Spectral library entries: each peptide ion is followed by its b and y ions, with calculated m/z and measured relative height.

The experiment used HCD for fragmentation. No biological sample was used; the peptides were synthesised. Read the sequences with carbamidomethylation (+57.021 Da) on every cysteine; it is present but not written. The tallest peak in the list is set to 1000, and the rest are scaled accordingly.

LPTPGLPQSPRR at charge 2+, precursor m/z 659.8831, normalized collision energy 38
| 175.119 | 440 | (y1);
| 211.144 | 370 | (b2);
| 312.192 | 140 | (b3);
| 370.712 | 170 | (y6++);
| 427.254 | 40 | (y7++);
| 455.764 | 30 | (y8++);
| 466.266 | 50 | (b5);
| 504.291 | 1000 | (y9++);
| 515.305 | 50 | (y4);
| 554.815 | 120 | (y10++);
| 603.341 | 360 | (y11++);
| 740.416 | 390 | (y6);
| 891.493 | 30 | (b9);
| 910.522 | 70 | (y8);
| 1007.574 | 340 | (y9);
| 1108.622 | 130 | (y10)

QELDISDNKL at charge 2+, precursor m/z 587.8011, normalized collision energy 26
| 132.102 | 90 | (y1);
| 258.108 | 290 | (b2);
| 260.197 | 310 | (y2);
| 371.193 | 90 | (b3);
| 374.240 | 210 | (y3);
| 459.251 | 60 | (y8++);
| 486.219 | 80 | (b4);
| 489.267 | 120 | (y4);
| 522.254 | 120 | (b9++);
| 576.299 | 1000 | (y5);
| 599.304 | 50 | (b5);
| 689.383 | 380 | (y6);
| 801.362 | 40 | (b7);
| 804.410 | 520 | (y7);
| 915.405 | 380 | (b8);
| 917.494 | 500 | (y8);
| 1043.500 | 40 | (b9);
| 1046.536 | 70 | (y9)

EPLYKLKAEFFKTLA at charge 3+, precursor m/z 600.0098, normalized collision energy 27
| 203.139 | 427 | (y2);
| 227.103 | 67 | (b2);
| 290.179 | 11 | (y5++);
| 304.187 | 112 | (y3);
| 340.187 | 34 | (b3);
| 363.713 | 101 | (y6++);
| 432.282 | 191 | (y4);
| 472.284 | 56 | (b8++);
| 503.250 | 22 | (b4);
| 527.800 | 775 | (y9++);
| 579.350 | 618 | (y5);
| 584.342 | 449 | (y10++);
| 648.390 | 674 | (y11++);
| 683.874 | 101 | (b11++);
| 726.419 | 1000 | (y6);
| 729.921 | 742 | (y12++);
| 744.429 | 67 | (b6);
| 747.921 | 101 | (b12++);
| 786.463 | 494 | (y13++);
| 798.445 | 56 | (b13++);
| 834.990 | 56 | (y14++);
| 854.987 | 56 | (b14++);
| 855.461 | 303 | (y7);
| 872.524 | 22 | (b7);
| 926.498 | 213 | (y8);
| 1054.593 | 79 | (y9);
| 1167.677 | 22 | (y10)

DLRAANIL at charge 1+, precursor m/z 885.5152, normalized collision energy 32
| 229.118 | 60 | (b2);
| 385.219 | 140 | (b3);
| 456.257 | 20 | (b4);
| 641.337 | 70 | (b6);
| 657.404 | 120 | (y6);
| 754.421 | 70 | (b7);
| 770.488 | 1000 | (y7)

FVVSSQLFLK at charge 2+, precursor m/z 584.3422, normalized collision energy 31
| 147.113 | 50 | (y1);
| 247.144 | 580 | (b2);
| 260.197 | 40 | (y2);
| 346.213 | 40 | (b3);
| 407.265 | 100 | (y3);
| 461.274 | 20 | (y8++);
| 520.349 | 50 | (y4);
| 648.408 | 30 | (y5);
| 735.440 | 150 | (y6);
| 822.472 | 530 | (y7);
| 921.540 | 1000 | (y8);
| 1020.609 | 60 | (y9)

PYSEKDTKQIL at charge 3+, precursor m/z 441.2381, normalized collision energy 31
| 132.102 | 1000 | (y1);
| 245.186 | 280 | (y2);
| 261.123 | 650 | (b2);
| 348.155 | 310 | (b3);
| 359.211 | 30 | (y6++);
| 360.664 | 150 | (b6++);
| 373.245 | 30 | (y3);
| 411.187 | 40 | (b7++);
| 423.258 | 60 | (y7++);
| 475.235 | 320 | (b8++);
| 477.198 | 190 | (b4);
| 501.340 | 80 | (y4);
| 531.295 | 150 | (y9++);
| 539.264 | 640 | (b9++);
| 595.806 | 80 | (b10++);
| 612.827 | 140 | (y10++);
| 717.414 | 100 | (y6);
| 720.320 | 120 | (b6);
| 821.368 | 80 | (b7);
| 845.509 | 90 | (y7);
| 949.463 | 150 | (b8);
| 974.552 | 30 | (y8);
| 1077.521 | 60 | (b9)

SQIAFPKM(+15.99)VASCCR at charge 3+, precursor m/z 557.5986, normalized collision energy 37
| 175.119 | 130 | (y1);
| 216.098 | 1000 | (b2);
| 329.182 | 100 | (b3);
| 335.150 | 40 | (y2);
| 400.219 | 20 | (b4);
| 450.180 | 20 | (y7++);
| 495.180 | 70 | (y3);
| 514.228 | 120 | (y8++);
| 562.754 | 380 | (y9++);
| 582.212 | 380 | (y4);
| 636.288 | 80 | (y10++);
| 653.249 | 450 | (y5);
| 671.807 | 20 | (y11++);
| 728.349 | 30 | (y12++);
| 752.318 | 370 | (y6);
| 899.353 | 180 | (y7);
| 1027.448 | 40 | (y8);
| 1124.501 | 80 | (y9)